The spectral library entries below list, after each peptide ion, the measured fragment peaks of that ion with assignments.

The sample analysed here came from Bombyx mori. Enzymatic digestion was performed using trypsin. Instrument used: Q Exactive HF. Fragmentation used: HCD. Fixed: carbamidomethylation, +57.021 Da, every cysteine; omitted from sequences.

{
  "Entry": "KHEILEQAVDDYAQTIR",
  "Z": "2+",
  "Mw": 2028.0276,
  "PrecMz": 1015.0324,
  "moz": [120.081, 126.055, 129.103, 136.076, 138.055, 144.066, 155.082, 168.066, 175.120, 186.077, 204.088, 212.104, 231.125, 266.162, 267.110, 295.105, 362.184, 369.190, 377.195, 380.194, 395.205, 408.190, 490.280, 493.279, 508.290, 538.818, 621.375, 750.424, 751.413, 866.434, 878.476, 947.225, 947.557, 947.891, 949.515, 950.977, 962.993, 963.468, 979.577, 981.467, 1000.581, 1000.906, 1006.027, 1006.524, 1008.918, 1009.247, 1009.580, 1009.913, 1032.589, 1080.535, 1151.573, 1188.182, 1262.608, 1279.634, 1306.751, 1315.273, 1325.750, 1329.271, 1408.671, 1411.826, 1412.321, 1521.760, 1634.845, 1763.887],
  "int": [44, 59, 80, 61, 79, 30, 20, 23, 100, 51, 75, 20, 94, 53, 46, 23, 19, 26, 37, 29, 36, 16, 19, 19, 39, 22, 32, 22, 80, 51, 21, 26, 43, 32, 20, 59, 18, 17, 26, 43, 17, 18, 18, 34, 19, 63, 81, 60, 48, 48, 75, 38, 29, 71, 23, 20, 18, 22, 88, 26, 50, 87, 54, 62],
  "label": ["", "", "", "imm Y", "", "", "", "", "y1", "", "", "", "", "b2", "internal HE", "", "internal HEI-H2O", "", "b3-H2O", "internal HEI", "b3", "", "b4-H2O", "internal HEIL", "b4", "", "b5", "b6", "y6", "y7", "b7", "", "", "", "b8", "y16²⁺", "", "", "", "y8", "", "", "parent-H2O²⁺", "parent-H2O²⁺ isotope", "", "", "", "", "", "y9", "y10", "", "y11-NH3", "y11", "", "", "", "", "y12", "", "", "y13", "y14", "y15"]
}
Estimated confidence: 99%

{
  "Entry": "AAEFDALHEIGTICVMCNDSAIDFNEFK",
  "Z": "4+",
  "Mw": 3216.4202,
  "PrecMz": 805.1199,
  "moz": [120.081, 129.103, 130.087, 131.082, 133.043, 136.076, 143.082, 143.118, 147.113, 149.075, 157.134, 159.077, 159.092, 175.120, 201.088, 201.124, 215.140, 229.119, 230.078, 232.112, 244.094, 260.107, 272.125, 275.082, 292.080, 294.182, 390.109, 423.225, 456.728, 506.190, 521.150, 535.271, 537.268, 619.299, 628.303, 675.841, 684.338, 710.354, 719.357, 730.313, 764.862, 768.892, 770.410, 795.832, 799.365, 814.395, 855.400, 912.450, 925.382, 983.488, 984.476, 985.461, 1070.520, 1095.513, 1097.531, 1144.496, 1154.548, 1185.548, 1237.587, 1255.600, 1299.591, 1350.674, 1368.684, 1459.619],
  "int": [66, 24, 11, 7, 70, 35, 55, 7, 21, 6, 9, 6, 7, 7, 7, 7, 7, 8, 7, 15, 9, 13, 17, 10, 9, 23, 20, 8, 10, 7, 12, 9, 18, 14, 13, 16, 38, 7, 17, 8, 14, 8, 9, 7, 100, 12, 7, 71, 7, 40, 29, 13, 40, 7, 32, 6, 15, 19, 22, 20, 17, 12, 15, 14],
  "label": ["imm F", "y1-H2O", "y1-NH3", "internal GT-CO", "imm C(cam)", "", "b2", "", "y1", "", "", "internal GT", "", "", "internal AE", "internal ID-CO", "internal TI", "internal ID", "internal ND", "internal CV-CO", "internal NE", "internal CV", "b3", "internal CN", "internal MC", "y2", "internal CND", "y3", "y7²⁺", "internal DFNE", "internal MCND", "", "y4", "b12-H2O²⁺", "b12²⁺", "b13-H2O²⁺", "y5", "", "", "y12²⁺", "b14²⁺", "", "", "y13²⁺", "y6", "b15²⁺", "b8", "y7", "y15²⁺", "y8", "", "", "y9", "", "b10", "b21-H2O²⁺", "b11", "y10", "b12-H2O", "b12", "y11", "b13-H2O", "b13", "y12"]
}
Estimated confidence: 99%

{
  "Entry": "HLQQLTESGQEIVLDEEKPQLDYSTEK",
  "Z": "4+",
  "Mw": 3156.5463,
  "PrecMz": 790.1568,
  "moz": [126.054, 129.101, 130.085, 136.075, 138.054, 147.112, 185.165, 186.075, 186.086, 202.083, 204.087, 213.160, 215.140, 229.119, 240.135, 245.077, 251.151, 258.109, 258.145, 273.120, 315.131, 352.199, 361.203, 374.120, 379.210, 402.162, 416.720, 464.236, 487.205, 488.747, 507.268, 561.782, 604.813, 617.297, 620.353, 626.303, 669.338, 682.846, 703.390, 721.400, 732.379, 733.855, 742.326, 761.376, 832.429, 847.911, 850.444, 855.410, 897.446, 919.469, 937.477, 953.988, 985.777, 994.499, 1018.510, 1080.523, 1122.557, 1154.563, 1155.067, 1208.621, 1234.560, 1251.599, 1364.686, 1581.729],
  "int": [13, 48, 8, 25, 15, 14, 18, 12, 14, 11, 14, 11, 10, 8, 16, 9, 10, 10, 9, 12, 9, 14, 19, 8, 8, 12, 12, 8, 9, 13, 26, 9, 11, 12, 41, 61, 8, 24, 17, 21, 19, 13, 11, 9, 12, 100, 42, 9, 96, 8, 19, 46, 18, 14, 27, 94, 17, 8, 13, 12, 11, 45, 9, 8],
  "label": ["", "y1-H2O", "y1-NH3", "imm Y", "", "y1", "internal IV-CO", "", "internal GQ", "", "", "internal IV", "internal LT", "internal LD", "", "internal DE", "b2", "internal QE", "y2-H2O", "internal SGQ", "internal GQE", "b6-H2O²⁺", "b6²⁺", "internal DEE", "b3", "internal ESGQ", "b7-H2O²⁺", "y4", "internal LDEE", "b9-H2O²⁺", "b4", "b10²⁺", "y10²⁺", "b11-H2O²⁺", "b5", "b11²⁺", "y11²⁺", "b12²⁺", "b6-H2O", "b6", "b13²⁺", "y12²⁺", "y6", "", "b7-H2O", "y14²⁺", "b7", "y7", "y15²⁺", "b8-H2O", "b8", "y16²⁺", "", "b9", "y17²⁺", "y9", "b10", "y20²⁺", "y20²⁺ isotope", "y10", "", "b11", "b12", "y13"]
}
Estimated confidence: 99%